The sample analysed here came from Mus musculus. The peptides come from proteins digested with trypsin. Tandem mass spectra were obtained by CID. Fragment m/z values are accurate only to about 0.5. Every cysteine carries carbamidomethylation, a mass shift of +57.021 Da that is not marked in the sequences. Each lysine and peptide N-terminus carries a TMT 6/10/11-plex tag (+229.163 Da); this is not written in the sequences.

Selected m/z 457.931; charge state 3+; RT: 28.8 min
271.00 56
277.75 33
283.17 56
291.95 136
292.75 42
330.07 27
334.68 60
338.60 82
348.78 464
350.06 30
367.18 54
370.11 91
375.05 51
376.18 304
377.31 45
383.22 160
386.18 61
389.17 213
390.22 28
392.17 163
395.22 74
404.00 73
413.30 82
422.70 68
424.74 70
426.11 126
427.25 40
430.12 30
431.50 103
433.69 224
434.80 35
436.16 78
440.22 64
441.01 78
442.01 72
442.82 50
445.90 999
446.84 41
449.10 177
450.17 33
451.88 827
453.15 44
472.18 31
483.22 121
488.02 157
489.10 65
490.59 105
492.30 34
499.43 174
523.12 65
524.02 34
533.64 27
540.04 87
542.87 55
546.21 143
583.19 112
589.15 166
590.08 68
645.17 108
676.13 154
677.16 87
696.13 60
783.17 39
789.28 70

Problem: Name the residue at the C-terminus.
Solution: It is arginine (R).

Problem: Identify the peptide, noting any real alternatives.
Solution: HSELSTVTLR
Assignment confidence: 0.99

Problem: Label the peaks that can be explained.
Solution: 291.95 (b3++), 338.60 (y6++), 348.78 (b4++), 367.18 (b1), 383.22 (b5-H2O++), 389.17 (y3), 390.22 (y3 iso1), 392.17 (b5++), 426.11 (a2), 433.69 (b6-H2O++), 451.88 (prec-H2O+++), 483.22 (b7-H2O++), 488.02 (y4), 489.10 (y4 iso1), 583.19 (b3), 589.15 (y5), 590.08 (y5 iso1), 676.13 (y6), 677.16 (y6 iso1), 696.13 (b4), 783.17 (b5), 789.28 (y7)

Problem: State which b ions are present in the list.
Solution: b1, b3, b4 and b5.

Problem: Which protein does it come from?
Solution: Astrotactin-2 (Astn2, Q80Z10), residues 1191 to 1200 (other genes whose proteins hold it: 1).

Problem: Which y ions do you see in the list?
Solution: y3, y4, y5, y6 and y7.